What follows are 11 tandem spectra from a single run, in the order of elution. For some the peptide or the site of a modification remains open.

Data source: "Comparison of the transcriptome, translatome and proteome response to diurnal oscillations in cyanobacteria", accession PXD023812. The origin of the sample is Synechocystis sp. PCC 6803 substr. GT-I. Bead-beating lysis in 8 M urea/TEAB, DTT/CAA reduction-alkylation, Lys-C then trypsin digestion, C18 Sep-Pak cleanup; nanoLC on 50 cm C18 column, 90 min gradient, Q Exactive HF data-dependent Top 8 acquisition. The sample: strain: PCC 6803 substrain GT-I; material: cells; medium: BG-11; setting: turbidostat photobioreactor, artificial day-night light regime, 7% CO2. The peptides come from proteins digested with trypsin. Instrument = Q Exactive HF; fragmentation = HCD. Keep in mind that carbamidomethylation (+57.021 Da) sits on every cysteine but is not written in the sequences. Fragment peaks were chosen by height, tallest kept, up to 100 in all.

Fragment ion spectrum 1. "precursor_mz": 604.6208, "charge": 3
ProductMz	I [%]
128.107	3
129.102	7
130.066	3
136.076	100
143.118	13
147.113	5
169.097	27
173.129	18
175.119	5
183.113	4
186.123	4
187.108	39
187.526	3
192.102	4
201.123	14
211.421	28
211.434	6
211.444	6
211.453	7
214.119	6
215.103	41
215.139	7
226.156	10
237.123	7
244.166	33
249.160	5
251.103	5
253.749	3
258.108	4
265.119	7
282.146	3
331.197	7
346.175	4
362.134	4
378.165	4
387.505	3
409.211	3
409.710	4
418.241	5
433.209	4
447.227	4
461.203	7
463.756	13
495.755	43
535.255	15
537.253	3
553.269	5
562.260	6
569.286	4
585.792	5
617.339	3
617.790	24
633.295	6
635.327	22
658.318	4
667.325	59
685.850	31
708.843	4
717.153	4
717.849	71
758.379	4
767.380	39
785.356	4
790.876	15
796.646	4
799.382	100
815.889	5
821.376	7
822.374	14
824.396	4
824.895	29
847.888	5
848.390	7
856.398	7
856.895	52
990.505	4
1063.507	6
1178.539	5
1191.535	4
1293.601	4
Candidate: VN[Deamidated]YTVEDIRADGM[Oxidation]SPK (firm, 99%)
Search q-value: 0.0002 | Species: Synechocystis sp.
Interpreted peaks:
147.11  y(1)
244.17  y(2)
331.20  y(3)
535.26  y(5)
990.51  y(9)
495.76  y(9) 2+
553.27  y(10) 2+
617.79  y(11) 2+
667.33  y(12) 2+
717.85  y(13) 2+
799.38  y(14) 2+
856.90  y(15) 2+
215.10  b(2)
378.17  b(3)
129.10  y(1)-H2O
226.16  y(2)-H2O
463.76  y(9)-CH4SO 2+
585.79  y(11)-CH4SO 2+
635.33  y(12)-CH4SO 2+
658.32  y(12)-H2O 2+
685.85  y(13)-CH4SO 2+
708.84  y(13)-H2O 2+
767.38  y(14)-CH4SO 2+
824.90  y(15)-CH4SO 2+
847.89  y(15)-H2O 2+
461.20  b(4)-H2O
187.11  a(2)
173.13  int TV-CO
183.11  int TV-H2O
201.12  int TV
237.12  int YT-CO
265.12  int YT
136.08  imm. Y
848.39  y(15)-H2O 2+ M+1

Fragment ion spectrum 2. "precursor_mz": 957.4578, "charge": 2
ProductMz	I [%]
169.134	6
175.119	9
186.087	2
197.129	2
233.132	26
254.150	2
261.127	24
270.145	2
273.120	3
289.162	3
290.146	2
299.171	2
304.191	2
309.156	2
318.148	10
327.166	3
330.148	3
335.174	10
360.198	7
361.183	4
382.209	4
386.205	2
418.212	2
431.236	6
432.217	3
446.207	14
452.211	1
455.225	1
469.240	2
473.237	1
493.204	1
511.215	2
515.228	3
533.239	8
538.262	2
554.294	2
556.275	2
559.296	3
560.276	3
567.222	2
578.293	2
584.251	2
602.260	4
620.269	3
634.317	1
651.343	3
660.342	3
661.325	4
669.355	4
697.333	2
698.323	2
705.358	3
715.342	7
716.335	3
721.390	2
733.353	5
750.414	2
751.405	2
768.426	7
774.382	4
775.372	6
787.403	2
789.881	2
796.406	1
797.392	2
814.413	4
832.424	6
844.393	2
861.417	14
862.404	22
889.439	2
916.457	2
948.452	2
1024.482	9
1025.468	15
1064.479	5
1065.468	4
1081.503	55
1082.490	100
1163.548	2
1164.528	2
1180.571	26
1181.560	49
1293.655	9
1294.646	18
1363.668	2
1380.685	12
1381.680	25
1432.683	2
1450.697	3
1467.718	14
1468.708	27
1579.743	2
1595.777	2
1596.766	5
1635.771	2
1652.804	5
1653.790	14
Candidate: M[Oxidation]LGQSSLVGYSN[Deamidated]TQAANR (fair, 75%); else M[Oxidation]LGQSSLVGYSNTQAAN[Deamidated]R (speculative, 15%); else M[Oxidation]LGQSSLVGYSNTQ[Deamidated]AANR (speculative, 5%)
Species: Synechocystis sp.
Interpreted peaks, assuming the first:
175.12  y(1)
289.16  y(2)
360.20  y(3)
431.24  y(4)
559.30  y(5)
660.34  y(6)
775.37  y(7)
862.40  y(8)
1025.47  y(9)
1082.49  y(10)
1181.56  y(11)
1294.65  y(12)
1381.68  y(13)
1468.71  y(14)
1596.77  y(15)
1653.79  y(16)
261.13  b(2)
318.15  b(3)
446.21  b(4)
533.24  b(5)
620.27  b(6)
733.35  b(7)
832.42  b(8)
889.44  b(9)
844.39  y(8)-H2O
1064.48  y(10)-H2O
1065.47  y(10)-NH3
1163.55  y(11)-H2O
1164.53  y(11)-NH3
1363.67  y(13)-H2O
1450.70  y(14)-H2O
1579.74  y(15)-NH3
789.88  y(15)-H2O 2+
1635.77  y(16)-H2O
197.13  b(2)-CH4SO
254.15  b(3)-CH4SO
382.21  b(4)-CH4SO
469.24  b(5)-CH4SO
515.23  b(5)-H2O
556.28  b(6)-CH4SO
602.26  b(6)-H2O
669.36  b(7)-CH4SO
715.34  b(7)-H2O
716.34  b(7)-NH3
768.43  b(8)-CH4SO
814.41  b(8)-H2O
233.13  a(2)
418.21  a(4)
705.36  a(7)
948.45  prec-H2O 2+
186.09  int GQ
273.12  int GQS
299.17  int LGQ
386.21  int LGQS

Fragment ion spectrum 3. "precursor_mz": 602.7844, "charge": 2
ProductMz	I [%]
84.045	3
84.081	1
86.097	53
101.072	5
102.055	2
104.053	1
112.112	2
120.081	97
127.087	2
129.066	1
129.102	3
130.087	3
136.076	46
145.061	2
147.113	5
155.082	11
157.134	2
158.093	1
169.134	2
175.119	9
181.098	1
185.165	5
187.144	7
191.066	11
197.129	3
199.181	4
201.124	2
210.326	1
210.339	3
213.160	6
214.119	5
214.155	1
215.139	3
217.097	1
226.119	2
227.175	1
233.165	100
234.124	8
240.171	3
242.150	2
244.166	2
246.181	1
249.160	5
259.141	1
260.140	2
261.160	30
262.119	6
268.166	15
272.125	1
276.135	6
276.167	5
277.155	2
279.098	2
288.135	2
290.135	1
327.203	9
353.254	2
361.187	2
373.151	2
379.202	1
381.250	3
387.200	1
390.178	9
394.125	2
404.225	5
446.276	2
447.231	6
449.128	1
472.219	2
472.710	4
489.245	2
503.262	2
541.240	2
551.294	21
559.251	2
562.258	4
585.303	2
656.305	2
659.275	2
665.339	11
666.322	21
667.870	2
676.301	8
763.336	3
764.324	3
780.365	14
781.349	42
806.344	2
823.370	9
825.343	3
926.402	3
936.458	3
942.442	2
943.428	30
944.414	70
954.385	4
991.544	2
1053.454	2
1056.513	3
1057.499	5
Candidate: FLYN[Deamidated]N[Deamidated]FQTR (firm, 99%)
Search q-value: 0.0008 | Species: Synechocystis sp.
Interpreted peaks:
175.12  y(1)
276.17  y(2)
404.23  y(3)
551.29  y(4)
666.32  y(5)
781.35  y(6)
944.41  y(7)
472.71  y(7) 2+
1057.50  y(8)
261.16  b(2)
158.09  y(1)-NH3
259.14  y(2)-NH3
387.20  y(3)-NH3
763.34  y(6)-H2O
764.32  y(6)-NH3
926.40  y(7)-H2O
233.17  a(2)
249.16  int LY-CO
276.14  int FQ
277.16  int LY
279.10  int YN[Deamidated]
394.13  int YN[Deamidated]N[Deamidated]
84.05  imm. Q-NH3
86.10  imm. L/I
101.07  imm. Q
120.08  imm. F
136.08  imm. Y

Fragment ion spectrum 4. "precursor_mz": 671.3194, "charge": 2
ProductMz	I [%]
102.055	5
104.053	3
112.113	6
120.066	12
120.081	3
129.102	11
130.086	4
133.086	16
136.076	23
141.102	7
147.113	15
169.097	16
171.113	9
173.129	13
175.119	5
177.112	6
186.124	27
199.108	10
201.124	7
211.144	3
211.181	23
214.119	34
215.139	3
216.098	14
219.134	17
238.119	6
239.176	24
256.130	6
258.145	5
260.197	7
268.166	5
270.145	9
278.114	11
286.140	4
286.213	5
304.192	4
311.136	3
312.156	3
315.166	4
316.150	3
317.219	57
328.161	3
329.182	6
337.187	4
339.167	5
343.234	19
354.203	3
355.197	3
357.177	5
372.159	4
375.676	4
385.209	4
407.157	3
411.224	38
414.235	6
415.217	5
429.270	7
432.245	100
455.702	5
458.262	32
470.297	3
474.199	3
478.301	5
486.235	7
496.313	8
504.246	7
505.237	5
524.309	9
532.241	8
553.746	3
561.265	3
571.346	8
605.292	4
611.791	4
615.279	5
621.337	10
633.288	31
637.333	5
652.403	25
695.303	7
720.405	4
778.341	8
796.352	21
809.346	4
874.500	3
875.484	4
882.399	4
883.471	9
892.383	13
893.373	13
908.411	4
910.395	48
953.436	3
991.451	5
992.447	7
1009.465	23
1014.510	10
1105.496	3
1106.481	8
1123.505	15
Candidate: TPASFEYNVNVT (firm, 99%)
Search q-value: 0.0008 | Species: Synechocystis sp.
Interpreted peaks:
120.07  y(1)
219.13  y(2)
432.25  y(4)
199.11  b(2)
270.15  b(3)
357.18  b(4)
504.25  b(5)
633.29  b(6)
796.35  b(7)
910.40  b(8)
1009.47  b(9)
1123.51  b(10)
102.06  y(1)-H2O
201.12  y(2)-H2O
315.17  y(3)-H2O
316.15  y(3)-NH3
414.24  y(4)-H2O
415.22  y(4)-NH3
339.17  b(4)-H2O
486.24  b(5)-H2O
615.28  b(6)-H2O
778.34  b(7)-H2O
892.38  b(8)-H2O
893.37  b(8)-NH3
991.45  b(9)-H2O
1105.50  b(10)-H2O
1106.48  b(10)-NH3
171.11  a(2)
329.18  a(4)
605.29  a(6)
882.40  a(8)
141.10  int PA-CO
169.10  int PA
186.12  int NV-CO
214.12  int NV
238.12  int PAS-H2O
256.13  int PAS
278.11  int YN
328.16  int NVN
407.16  int EYN
532.24  int PASFE
695.30  int PASFEY
120.08  imm. F
136.08  imm. Y

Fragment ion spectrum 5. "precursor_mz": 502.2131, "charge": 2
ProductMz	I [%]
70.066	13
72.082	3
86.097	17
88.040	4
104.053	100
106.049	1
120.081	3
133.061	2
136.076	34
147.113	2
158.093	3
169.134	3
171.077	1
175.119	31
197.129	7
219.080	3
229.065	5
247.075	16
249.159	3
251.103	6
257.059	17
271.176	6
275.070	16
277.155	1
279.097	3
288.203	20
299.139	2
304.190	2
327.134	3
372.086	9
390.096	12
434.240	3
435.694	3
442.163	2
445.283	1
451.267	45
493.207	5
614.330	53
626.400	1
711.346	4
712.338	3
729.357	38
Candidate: [Formyl]-DMDYYLR (fair, 70%); else another sequence or form (speculative, 30%)
Interpreted peaks:
175.12  y(1)
288.20  y(2)
451.27  y(3)
614.33  y(4)
729.36  y(5)
275.07  b(2)
390.10  b(3)
158.09  y(1)-NH3
271.18  y(2)-NH3
434.24  y(3)-NH3
711.35  y(5)-H2O
712.34  y(5)-NH3
257.06  b(2)-H2O
372.09  b(3)-H2O
247.08  a(2)
493.21  prec-H2O 2+
249.16  int YL-CO
251.10  int DY-CO
277.16  int YL
279.10  int DY
299.14  int YY-CO
327.13  int YY
442.16  int DYY
86.10  imm. L/I
88.04  imm. D
104.05  imm. M
136.08  imm. Y

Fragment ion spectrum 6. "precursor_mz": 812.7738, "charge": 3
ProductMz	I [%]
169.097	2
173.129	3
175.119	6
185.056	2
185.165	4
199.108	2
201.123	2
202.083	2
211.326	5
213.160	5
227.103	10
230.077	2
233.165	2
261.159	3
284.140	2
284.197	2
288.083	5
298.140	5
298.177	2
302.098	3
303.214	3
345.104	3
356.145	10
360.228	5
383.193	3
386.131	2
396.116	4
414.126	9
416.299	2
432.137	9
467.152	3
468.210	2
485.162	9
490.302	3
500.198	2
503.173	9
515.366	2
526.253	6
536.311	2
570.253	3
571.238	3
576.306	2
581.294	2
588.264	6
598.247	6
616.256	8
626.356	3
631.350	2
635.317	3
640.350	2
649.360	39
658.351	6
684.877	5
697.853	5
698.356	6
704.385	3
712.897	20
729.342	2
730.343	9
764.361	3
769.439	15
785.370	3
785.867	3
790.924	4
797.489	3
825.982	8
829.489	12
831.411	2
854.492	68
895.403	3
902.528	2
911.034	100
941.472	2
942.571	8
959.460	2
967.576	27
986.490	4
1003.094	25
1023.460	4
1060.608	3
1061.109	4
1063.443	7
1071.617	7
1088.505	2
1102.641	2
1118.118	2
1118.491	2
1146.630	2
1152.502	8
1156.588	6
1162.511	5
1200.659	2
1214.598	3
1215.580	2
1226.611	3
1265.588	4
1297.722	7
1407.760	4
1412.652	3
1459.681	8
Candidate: SGGN[Deamidated]DAIIGIIPSASREPLLIGER (firm, 98%)
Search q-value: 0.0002 | Species: Synechocystis sp.
Interpreted peaks:
175.12  y(1)
797.49  y(7)
712.90  y(13) 2+
769.44  y(14) 2+
825.98  y(15) 2+
854.49  y(16) 2+
911.03  y(17) 2+
967.58  y(18) 2+
1003.09  y(19) 2+
1060.61  y(20) 2+
1118.12  y(21) 2+
1146.63  y(22) 2+
202.08  b(3)
432.14  b(5)
503.17  b(6)
616.26  b(7)
729.34  b(8)
1407.76  y(13)-NH3
704.39  y(13)-NH3 2+
902.53  y(17)-NH3 2+
414.13  b(5)-H2O
485.16  b(6)-H2O
598.25  b(7)-H2O
588.26  a(7)
199.11  int EP-CO
227.10  int EP
230.08  int GGN[Deamidated]
284.20  int IIG
288.08  int GN[Deamidated]D
298.18  int IPS
302.10  int N[Deamidated]DA
345.10  int GGN[Deamidated]D
1061.11  y(20) 2+ M+1

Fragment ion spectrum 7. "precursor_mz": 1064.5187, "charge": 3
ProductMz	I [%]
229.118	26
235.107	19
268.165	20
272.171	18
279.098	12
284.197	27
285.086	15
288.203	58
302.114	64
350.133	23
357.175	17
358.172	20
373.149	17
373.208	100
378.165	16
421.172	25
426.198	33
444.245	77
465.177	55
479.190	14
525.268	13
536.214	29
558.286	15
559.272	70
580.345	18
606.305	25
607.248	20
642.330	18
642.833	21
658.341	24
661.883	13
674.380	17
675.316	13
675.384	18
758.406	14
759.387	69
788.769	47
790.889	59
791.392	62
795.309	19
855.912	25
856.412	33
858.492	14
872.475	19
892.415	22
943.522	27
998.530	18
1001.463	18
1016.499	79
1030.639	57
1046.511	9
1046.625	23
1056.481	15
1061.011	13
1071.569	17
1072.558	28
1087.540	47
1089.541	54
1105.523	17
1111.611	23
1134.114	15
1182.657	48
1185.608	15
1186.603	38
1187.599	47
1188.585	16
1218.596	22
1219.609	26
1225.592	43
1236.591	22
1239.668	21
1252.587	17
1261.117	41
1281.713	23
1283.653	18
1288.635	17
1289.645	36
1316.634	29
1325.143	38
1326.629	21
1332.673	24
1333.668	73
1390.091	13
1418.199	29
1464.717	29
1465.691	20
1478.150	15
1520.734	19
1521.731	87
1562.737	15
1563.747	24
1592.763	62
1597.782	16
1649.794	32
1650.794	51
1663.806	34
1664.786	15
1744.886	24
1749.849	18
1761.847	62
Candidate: DLQSVQASLEN[Deamidated]ALAERNQLTENYQAQEK (speculative, 35%); else DLQSVQASLENALAERN[Deamidated]QLTENYQAQEK (speculative, 20%); else DLQSVQASLENALAERNQLTEN[Deamidated]YQAQEK (speculative, 15%); else another sequence or form (speculative, 30%)
Interpreted peaks, assuming the first:
1465.69  y(12)
1061.01  y(18) 2+
1225.59  y(21) 2+
1261.12  y(22) 2+
1325.14  y(23) 2+
1418.20  y(25) 2+
229.12  b(2)
357.18  b(3)
1252.59  y(22)-NH3 2+
1316.63  y(23)-NH3 2+
426.20  b(4)-H2O
525.27  b(5)-H2O

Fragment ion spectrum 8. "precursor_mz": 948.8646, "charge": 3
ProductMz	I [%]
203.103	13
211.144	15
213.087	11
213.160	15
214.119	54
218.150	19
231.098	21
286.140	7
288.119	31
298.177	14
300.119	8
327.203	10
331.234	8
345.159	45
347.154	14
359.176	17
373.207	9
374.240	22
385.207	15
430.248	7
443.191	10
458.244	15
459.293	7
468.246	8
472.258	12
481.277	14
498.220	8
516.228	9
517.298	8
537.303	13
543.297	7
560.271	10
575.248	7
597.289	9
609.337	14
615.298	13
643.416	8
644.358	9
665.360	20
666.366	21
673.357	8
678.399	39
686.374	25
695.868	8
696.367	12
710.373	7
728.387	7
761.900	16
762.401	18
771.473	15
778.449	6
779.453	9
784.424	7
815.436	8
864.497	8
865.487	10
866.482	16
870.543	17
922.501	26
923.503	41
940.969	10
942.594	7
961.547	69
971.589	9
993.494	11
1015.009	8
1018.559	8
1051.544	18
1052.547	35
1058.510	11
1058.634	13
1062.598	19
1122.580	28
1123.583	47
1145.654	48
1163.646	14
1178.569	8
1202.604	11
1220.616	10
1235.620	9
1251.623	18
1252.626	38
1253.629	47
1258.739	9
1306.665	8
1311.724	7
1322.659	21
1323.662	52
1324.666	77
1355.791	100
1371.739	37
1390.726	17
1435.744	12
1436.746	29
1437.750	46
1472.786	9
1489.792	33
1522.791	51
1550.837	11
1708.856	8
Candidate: VLNGLKETYN[Deamidated]SLGVPISSTVQAIQAIK (tentative, 60%); else VLN[Deamidated]GLKETYNSLGVPISSTVQAIQAIK (speculative, 35%)
Species: Synechocystis sp.
Interpreted peaks, assuming the first:
331.23  y(3)
459.29  y(4)
643.42  y(6)
771.47  y(7)
870.54  y(8)
971.59  y(9)
1145.65  y(11)
1258.74  y(12)
1355.79  y(13)
678.40  y(13) 2+
213.16  b(2)
327.20  b(3)
1018.56  b(9)
1220.62  b(11)
1390.73  b(13)
695.87  b(13) 2+
1489.79  b(14)
1202.60  b(11)-H2O
298.18  int PIS
385.21  int PISS
696.37  b(13) 2+ M+1

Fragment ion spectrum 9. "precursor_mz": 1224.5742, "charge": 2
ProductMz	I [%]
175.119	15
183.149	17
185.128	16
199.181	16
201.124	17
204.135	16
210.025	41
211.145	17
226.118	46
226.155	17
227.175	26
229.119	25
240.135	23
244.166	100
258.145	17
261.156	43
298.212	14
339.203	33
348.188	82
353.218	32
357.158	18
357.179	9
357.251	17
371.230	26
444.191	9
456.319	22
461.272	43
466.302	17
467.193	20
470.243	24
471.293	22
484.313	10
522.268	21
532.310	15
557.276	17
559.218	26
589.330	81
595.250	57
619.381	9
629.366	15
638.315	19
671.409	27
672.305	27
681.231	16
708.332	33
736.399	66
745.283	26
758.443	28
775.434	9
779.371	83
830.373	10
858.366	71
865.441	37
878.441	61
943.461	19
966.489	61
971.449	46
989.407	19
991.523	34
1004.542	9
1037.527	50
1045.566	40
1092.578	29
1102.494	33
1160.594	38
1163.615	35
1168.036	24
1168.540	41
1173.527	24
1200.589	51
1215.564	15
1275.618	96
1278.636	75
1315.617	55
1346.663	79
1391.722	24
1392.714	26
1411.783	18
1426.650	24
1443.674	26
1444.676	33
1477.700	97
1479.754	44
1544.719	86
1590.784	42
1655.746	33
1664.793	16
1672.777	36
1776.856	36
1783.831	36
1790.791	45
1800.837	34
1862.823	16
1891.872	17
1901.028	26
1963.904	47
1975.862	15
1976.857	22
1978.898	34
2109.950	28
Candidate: LPQMSDGEIMAN[Deamidated]DTWSSLNLPK (firm, 99%)
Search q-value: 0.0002 | Species: Synechocystis sp.
Interpreted peaks:
244.17  y(2)
357.25  y(3)
471.29  y(4)
671.41  y(6)
758.44  y(7)
1045.57  y(9)
1160.59  y(10)
1275.62  y(11)
638.32  y(11) 2+
1346.66  y(12)
1477.70  y(13)
1590.78  y(14)
1776.86  y(16)
1891.87  y(17)
1978.90  y(18)
2109.95  y(19)
1168.04  y(21) 2+
211.15  b(2)
339.20  b(3)
470.24  b(4)
557.28  b(5)
672.31  b(6)
858.37  b(8)
971.45  b(9)
1102.49  b(10)
1173.53  b(11)
226.16  y(2)-H2O
183.15  a(2)
830.37  a(8)
943.46  a(9)
1215.56  prec-H2O 2+
357.16  int PQM
444.19  int PQMS
559.22  int PQMSD
1168.54  y(21) 2+ M+1

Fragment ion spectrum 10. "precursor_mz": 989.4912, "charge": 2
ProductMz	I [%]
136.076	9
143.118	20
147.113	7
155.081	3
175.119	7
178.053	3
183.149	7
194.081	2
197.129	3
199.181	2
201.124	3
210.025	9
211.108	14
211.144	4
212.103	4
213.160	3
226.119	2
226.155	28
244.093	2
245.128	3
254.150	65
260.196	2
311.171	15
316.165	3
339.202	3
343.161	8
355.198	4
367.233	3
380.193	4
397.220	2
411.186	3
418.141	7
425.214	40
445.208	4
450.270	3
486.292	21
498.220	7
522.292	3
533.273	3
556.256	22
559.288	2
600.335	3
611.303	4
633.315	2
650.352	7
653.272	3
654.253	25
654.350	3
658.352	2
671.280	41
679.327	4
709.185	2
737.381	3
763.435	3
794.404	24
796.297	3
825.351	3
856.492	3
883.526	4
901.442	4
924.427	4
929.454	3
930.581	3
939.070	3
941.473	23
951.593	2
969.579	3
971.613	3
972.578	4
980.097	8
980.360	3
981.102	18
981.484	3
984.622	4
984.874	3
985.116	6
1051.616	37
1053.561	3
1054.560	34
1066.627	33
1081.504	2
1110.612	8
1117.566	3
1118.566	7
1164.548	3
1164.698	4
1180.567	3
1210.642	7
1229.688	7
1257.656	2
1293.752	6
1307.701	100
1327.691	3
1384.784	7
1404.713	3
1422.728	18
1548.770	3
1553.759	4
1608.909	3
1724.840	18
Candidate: [Delta:H(2)C(2)]-VQGNMDPGVLFGSQDFIK (good, 90%)
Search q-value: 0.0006 | Species: Synechocystis sp.
Interpreted peaks:
147.11  y(1)
260.20  y(2)
522.29  y(4)
650.35  y(5)
737.38  y(6)
794.40  y(7)
941.47  y(8)
1054.56  y(9)
1210.64  y(11)
1307.70  y(12)
654.35  y(12) 2+
1422.73  y(13)
1553.76  y(14)
1724.84  y(16)
254.15  b(2)
311.17  b(3)
425.21  b(4)
556.26  b(5)
671.28  b(6)
825.35  b(8)
924.43  b(9)
633.32  y(5)-NH3
1404.71  y(13)-H2O
653.27  b(6)-H2O
654.25  b(6)-NH3
226.16  a(2)
397.22  a(4)
155.08  int PG
213.16  int VL
244.09  int QD
367.23  int PGVL
418.14  int GNMD

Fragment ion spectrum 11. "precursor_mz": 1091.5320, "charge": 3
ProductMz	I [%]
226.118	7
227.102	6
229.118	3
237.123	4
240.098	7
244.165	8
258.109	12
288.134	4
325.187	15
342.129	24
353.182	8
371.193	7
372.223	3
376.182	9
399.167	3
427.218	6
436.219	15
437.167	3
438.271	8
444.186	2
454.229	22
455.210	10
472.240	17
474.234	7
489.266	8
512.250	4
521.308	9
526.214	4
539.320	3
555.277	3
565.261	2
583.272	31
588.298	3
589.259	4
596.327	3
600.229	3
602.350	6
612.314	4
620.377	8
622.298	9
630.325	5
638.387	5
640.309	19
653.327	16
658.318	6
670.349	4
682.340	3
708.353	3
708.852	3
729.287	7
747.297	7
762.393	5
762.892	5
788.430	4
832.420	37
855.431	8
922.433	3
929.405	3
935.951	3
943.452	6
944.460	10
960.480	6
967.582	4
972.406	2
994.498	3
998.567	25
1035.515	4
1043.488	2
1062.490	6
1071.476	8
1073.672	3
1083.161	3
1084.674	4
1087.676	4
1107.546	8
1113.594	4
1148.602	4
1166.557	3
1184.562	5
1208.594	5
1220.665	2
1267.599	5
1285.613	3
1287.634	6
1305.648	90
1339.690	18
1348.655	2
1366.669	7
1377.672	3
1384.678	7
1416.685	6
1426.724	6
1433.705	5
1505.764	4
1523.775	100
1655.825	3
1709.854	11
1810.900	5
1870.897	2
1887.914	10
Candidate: TYGDYFPQVLTVPEDLQPTFQPFSEQPK with an M+1 precursor (firm, 99%)
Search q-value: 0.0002 | Species: Synechocystis sp.
Interpreted peaks:
244.17  y(2)
372.22  y(3)
588.30  y(5)
832.42  y(7)
960.48  y(8)
1107.55  y(9)
1208.59  y(10)
1305.65  y(11)
653.33  y(11) 2+
1433.71  y(12)
1887.91  y(16)
944.46  y(16) 2+
437.17  b(4)
600.23  b(5)
747.30  b(6)
972.41  b(8)
1071.48  b(9)
1184.56  b(10)
1285.61  b(11)
1384.68  b(12)
943.45  y(8)-NH3
1287.63  y(11)-H2O
1416.69  y(12)-NH3
708.35  y(12)-H2O 2+
1870.90  y(16)-NH3
935.95  y(16)-NH3 2+
1035.52  y(18)-H2O 2+
729.29  b(6)-H2O
1166.56  b(10)-H2O
1267.60  b(11)-H2O
1366.67  b(12)-H2O
237.12  a(2)
1043.49  a(9)
325.19  int PQV
342.13  int PED
427.22  int TVPE
438.27  int PQVL
454.23  int DLQP
455.21  int PEDL
474.23  int QPTF
539.32  int PQVLT
583.27  int PEDLQ
589.26  int PFSEQ
638.39  int PQVLTV
708.85  y(12)-H2O 2+ M+1